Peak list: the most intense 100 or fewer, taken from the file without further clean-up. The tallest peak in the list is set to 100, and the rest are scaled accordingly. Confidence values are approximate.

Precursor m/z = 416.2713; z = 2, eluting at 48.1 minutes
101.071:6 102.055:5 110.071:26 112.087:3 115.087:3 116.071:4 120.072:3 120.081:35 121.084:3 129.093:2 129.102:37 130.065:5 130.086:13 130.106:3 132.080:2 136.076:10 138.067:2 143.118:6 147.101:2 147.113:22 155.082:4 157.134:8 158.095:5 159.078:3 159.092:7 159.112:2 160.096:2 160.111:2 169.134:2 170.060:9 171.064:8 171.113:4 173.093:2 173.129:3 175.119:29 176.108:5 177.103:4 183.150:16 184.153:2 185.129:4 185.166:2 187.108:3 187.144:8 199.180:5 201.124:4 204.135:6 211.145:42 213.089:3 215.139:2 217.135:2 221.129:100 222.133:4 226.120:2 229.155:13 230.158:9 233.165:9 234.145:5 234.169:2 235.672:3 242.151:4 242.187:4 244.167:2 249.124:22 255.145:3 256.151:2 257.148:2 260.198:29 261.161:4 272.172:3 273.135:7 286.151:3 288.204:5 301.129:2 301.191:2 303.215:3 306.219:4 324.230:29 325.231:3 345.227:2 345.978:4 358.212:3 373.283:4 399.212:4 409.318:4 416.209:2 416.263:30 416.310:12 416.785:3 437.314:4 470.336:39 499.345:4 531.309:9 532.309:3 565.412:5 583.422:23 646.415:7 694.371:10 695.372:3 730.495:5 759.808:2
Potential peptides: {"TFLPLIK": "99%"}
Formula: C42H70N8O9 | Calculated monoisotopic mass: 830.5266 Da | Precursor error: +1.8 ppm | Cleavages seen: 6 of 6 | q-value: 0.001 | Observed mass: 830.528 Da | Residues whose order the peaks leave open: none
Peak annotations: 120.081 imm(F), 121.084 imm(F) M+1, 129.102 y1-H2O, 130.086 y1-NH3, 130.106 y1-H2O M+1, 147.113 y1, 221.129 a2, 222.133 a2 M+1, 235.672 y4 2+, 242.187 y2-H2O, 249.124 b2, 260.198 y2, 324.230 LPL internal, 325.231 LPL internal M+1, 358.212 FLP internal, 373.283 y3, 437.314 LPLI internal, 470.336 y4, 583.422 y5, 730.495 y6

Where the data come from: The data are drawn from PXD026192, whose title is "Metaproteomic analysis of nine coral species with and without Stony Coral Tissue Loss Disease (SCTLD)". Enzymatic digestion was performed using trypsin. Acquired on Orbitrap Fusion Lumos.